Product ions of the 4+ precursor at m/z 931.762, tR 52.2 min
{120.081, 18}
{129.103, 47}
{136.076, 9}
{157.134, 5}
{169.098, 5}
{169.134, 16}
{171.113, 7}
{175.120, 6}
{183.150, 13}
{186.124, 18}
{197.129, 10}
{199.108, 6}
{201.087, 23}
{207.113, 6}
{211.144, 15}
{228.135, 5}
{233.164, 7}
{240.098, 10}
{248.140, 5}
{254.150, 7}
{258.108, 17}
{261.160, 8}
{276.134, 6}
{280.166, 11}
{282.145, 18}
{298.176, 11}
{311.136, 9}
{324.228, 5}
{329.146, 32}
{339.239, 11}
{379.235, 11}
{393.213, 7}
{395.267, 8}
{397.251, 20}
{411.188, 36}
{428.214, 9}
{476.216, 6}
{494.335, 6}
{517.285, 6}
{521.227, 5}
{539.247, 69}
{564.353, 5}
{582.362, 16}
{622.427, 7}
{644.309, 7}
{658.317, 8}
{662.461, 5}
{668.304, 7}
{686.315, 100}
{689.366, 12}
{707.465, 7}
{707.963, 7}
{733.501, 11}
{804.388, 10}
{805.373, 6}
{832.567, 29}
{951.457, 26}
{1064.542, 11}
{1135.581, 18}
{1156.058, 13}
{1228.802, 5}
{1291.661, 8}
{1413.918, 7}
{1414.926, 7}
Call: GKPVTVPLKPLIAVPTTSGTGSETTGVAIFDYEHLK
ID confidence: 0.90
Modifications: none | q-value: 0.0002 | Species: Mus musculus | Observed mass: 3723.019 Da | Residues the ladder does not order: G1-K2, P3-V6, P7-V14, P15-T25, G26-V27, Y32-E33, H34-K36
What each peak is: 397.25 = y3, 689.37 = y5, 804.39 = y6, 951.46 = y7, 1064.54 = y8, 1135.58 = y9, 1291.66 = y11, 1156.06 = y22++, 186.12 = b2, 582.36 = b6, 1413.92 = b14, 707.47 = b14++, 129.10 = y1-H2O, 169.10 = b2-NH3, 564.35 = b6-H2O, 228.14 = int(GVA), 280.17 = int(PVT-H2O), 298.18 = int(PVT), 324.23 = int(PLI), 339.24 = int(PLK), 395.27 = int(PLIA), 494.34 = int(PLIAV), 539.25 = int(IFDY), 662.46 = int(PLKPLI), 120.08 = immonium F, 136.08 = immonium Y, 707.96 = b14++ iso1, 1414.93 = b14 iso1

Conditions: Biological source: Mus musculus. Sample conditions: material: kidney mitochondrial membranes; genotype: wild type; health: healthy; time: age 4-5 weeks. Digestion enzyme: trypsin. Mass spectrometer: Q Exactive HF. Fragmentation method: HCD.